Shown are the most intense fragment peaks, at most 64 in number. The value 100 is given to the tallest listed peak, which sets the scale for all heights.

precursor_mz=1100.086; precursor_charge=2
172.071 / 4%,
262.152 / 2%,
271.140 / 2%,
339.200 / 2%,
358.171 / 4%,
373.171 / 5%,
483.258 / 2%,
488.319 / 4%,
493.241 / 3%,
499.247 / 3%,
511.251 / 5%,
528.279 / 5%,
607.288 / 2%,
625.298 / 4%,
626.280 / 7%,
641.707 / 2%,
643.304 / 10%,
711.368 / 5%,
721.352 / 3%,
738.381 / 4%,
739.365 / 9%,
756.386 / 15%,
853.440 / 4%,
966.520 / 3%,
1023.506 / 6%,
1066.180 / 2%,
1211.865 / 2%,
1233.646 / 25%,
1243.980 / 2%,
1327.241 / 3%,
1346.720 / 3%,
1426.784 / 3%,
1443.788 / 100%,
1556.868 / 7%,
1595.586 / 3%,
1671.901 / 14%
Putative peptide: GNVSGIDIPLPIGSFEDLISR
Confidence: secure
Mods: none
Chemical formula: C98H159N25O32
Calculated mass: 2198.1583 Da
Explained intensity: 86%
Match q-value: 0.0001
Protein: ATP-dependent RNA helicase ROK1 (ROK1, P45818)
Position in protein: 106-126
Residues the ladder does not order: G1-N2, G5-I6, P11-I12, G13-D17, S20-R21
Ions assigned:
1443.788  y(13)
1233.646  y(11)
756.386  b(8)
1671.901  y(15)
643.304  b(7)
739.365  b(8)-NH3
1556.868  y(14)
626.280  b(7)-NH3
1023.506  y(9)
528.279  b(6)
511.251  b(6)-NH3
373.171  int SGID
488.319  y(4)
738.381  b(8)-H2O
625.298  b(7)-H2O
358.171  b(4)
172.071  b(2)
853.440  b(9)
966.520  b(10)
1346.720  y(12)
262.152  y(2)
271.140  b(3)

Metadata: The sample was sourced from Saccharomyces cerevisiae. FLAG-tagged Xrn1 interactome affinity purified from yeast, separated by SDS-PAGE, in-gel trypsin digestion, LC-MS/MS on Q Exactive. Sample details: treatment: anti-FLAG pull-down (bait Xrn1-FLAG); extract: SDS-PAGE in-gel tryptic digest. The digest was prepared with trypsin. Acquisition: HCD on Q Exactive.